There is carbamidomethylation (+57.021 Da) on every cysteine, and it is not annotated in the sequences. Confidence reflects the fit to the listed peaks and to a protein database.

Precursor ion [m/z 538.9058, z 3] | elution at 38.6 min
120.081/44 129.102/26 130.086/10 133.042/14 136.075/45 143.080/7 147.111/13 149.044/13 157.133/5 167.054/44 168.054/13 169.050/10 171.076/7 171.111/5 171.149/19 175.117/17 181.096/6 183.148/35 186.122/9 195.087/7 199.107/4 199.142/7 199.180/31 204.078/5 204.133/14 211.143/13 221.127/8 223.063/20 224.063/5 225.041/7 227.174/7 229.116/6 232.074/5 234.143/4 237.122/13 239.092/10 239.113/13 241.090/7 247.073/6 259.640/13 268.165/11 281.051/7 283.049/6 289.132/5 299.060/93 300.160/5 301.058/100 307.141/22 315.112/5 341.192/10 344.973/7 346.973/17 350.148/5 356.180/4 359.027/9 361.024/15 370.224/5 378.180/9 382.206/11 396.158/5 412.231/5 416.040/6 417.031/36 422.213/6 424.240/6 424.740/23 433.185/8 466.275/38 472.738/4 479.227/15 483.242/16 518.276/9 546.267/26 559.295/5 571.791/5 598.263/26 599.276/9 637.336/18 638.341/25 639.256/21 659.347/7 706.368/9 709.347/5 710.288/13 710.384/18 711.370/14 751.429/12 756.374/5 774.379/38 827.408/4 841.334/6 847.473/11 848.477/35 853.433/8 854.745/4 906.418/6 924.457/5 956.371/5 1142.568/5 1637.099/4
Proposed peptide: M[+15.9949]REIIDMACTACK
P(correct): 0.90
Theoretical neutral mass: 1613.7034 Da; Precursor error: -4.8 ppm; Bond coverage: 10 of 12; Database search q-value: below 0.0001; Species: Nitrospira moscoviensis
Fragment annotation: 129.102 is y(1)-H2O, 130.086 is y(1)-NH3, 133.042 is immonium C(cam), 147.111 is y(1), 289.132 is y(2)-H2O, 307.141 is y(2), 378.180 is y(3), 433.185 is b(3), 479.227 is y(4), 518.276 is a(4), 546.267 is b(4), 639.256 is y(5), 659.347 is b(5), 710.288 is y(6), 710.384 is b(6)-CH4SO, 756.374 is b(6)-H2O, 774.379 is b(6), 841.334 is y(7), 956.371 is y(8)
Probable co-eluting peptide: KTHTFETYPTTHFFAHGK (4+, m/z 538.26): 204.133 is y(2), 341.192 is y(3), 412.231 is y(4), 559.295 is y(5), 706.368 is y(6), 1142.568 is y(10)

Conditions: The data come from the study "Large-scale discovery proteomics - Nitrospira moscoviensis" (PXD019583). The sample is from Nitrospira moscoviensis. Conditions of this sample: run type: fraction series; strain: M-1; genome: NZ_CP011801.1; material: cells; medium: NOB mineral salts medium with nitrite; setting: membrane bioreactor, steady state; extract: soluble protein fraction, high pH reversed-phase fractionated; fraction: high pH fraction 6. Enzyme used for proteolysis: trypsin. Acquired on Q Exactive.